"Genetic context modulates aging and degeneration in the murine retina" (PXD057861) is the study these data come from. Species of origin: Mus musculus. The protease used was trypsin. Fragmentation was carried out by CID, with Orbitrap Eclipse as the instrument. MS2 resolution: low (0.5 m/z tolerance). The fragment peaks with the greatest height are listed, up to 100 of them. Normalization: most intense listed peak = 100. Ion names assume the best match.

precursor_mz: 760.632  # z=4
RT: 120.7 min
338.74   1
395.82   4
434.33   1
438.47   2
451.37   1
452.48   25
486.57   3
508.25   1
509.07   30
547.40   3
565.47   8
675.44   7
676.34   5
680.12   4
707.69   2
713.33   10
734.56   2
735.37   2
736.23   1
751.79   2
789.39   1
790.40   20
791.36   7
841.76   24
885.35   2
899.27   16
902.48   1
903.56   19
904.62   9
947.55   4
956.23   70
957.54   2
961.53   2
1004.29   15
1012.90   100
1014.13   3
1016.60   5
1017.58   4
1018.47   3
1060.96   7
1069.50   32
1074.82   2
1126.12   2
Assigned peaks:
452.48 → b5++
509.07 → b6++
547.40 → b2
565.47 → b7++
675.44 → y16+++
713.33 → y17+++
790.40 → b4
791.36 → b4 13C
841.76 → y13++
899.27 → y14++
903.56 → b5
904.62 → b5 13C
956.23 → y15++
1004.29 → y16-NH3++
1012.90 → y16++
1016.60 → b6
1069.50 → y17++
Candidate: (tmtpro)-EIENLILNDPDFQHEDYNFLTR
ID confidence: 90%
Formula: C130[13C]7H204N32[15N]2O44
Share of listed intensity explained: 86%
Bonds covered: 7 of 21
Observed mass: 3038.499 Da
Order not shown by the fragments: E1-I2, E3-N4, P10-R22